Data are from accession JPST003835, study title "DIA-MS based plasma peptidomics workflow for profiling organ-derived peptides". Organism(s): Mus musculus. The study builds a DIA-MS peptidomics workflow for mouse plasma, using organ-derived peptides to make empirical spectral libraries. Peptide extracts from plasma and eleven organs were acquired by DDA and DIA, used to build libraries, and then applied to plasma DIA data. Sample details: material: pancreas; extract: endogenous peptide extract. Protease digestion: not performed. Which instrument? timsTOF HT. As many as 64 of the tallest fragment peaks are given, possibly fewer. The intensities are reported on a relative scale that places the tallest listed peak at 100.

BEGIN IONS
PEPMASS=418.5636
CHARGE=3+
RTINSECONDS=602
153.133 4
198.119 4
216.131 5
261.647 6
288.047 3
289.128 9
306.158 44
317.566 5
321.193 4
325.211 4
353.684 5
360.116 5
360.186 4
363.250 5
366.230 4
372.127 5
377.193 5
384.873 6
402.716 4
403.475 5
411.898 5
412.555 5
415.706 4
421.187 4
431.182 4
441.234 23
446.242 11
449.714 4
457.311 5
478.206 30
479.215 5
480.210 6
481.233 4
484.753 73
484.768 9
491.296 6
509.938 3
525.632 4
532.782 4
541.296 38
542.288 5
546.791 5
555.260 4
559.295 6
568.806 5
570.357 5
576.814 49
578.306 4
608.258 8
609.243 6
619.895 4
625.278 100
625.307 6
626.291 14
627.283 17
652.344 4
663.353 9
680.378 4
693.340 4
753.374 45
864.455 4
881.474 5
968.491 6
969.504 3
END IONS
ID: TAISKKFGDMR - near certain
Mods: none | Molecular formula: C54H92N16O16S | Calculated mass: 1252.6598 Da | Mass error: +7.3 ppm | Intensity explained: 66% | Backbone bonds with an ion: 9 of 10 | Source protein: Tumor protein D53 (Tpd52l1, O54818) | Residues whose order the peaks leave open: M10-R11
Peaks accounted for: [(289.128, "y2-17"), (306.158, "y2"), (377.193, "y6^2+"), (412.555, "parent-18^3+"), (421.187, "y3"), (441.234, "y7^2+"), (457.311, "int ISKK"), (478.206, "y4"), (484.753, "y8^2+"), (491.296, "int SKKF"), (532.782, "y9-17^2+"), (541.296, "y9^2+"), (576.814, "y10^2+"), (608.258, "y5-17"), (625.278, "y5"), (753.374, "y6"), (864.455, "y7-17"), (881.474, "y7"), (968.491, "y8")]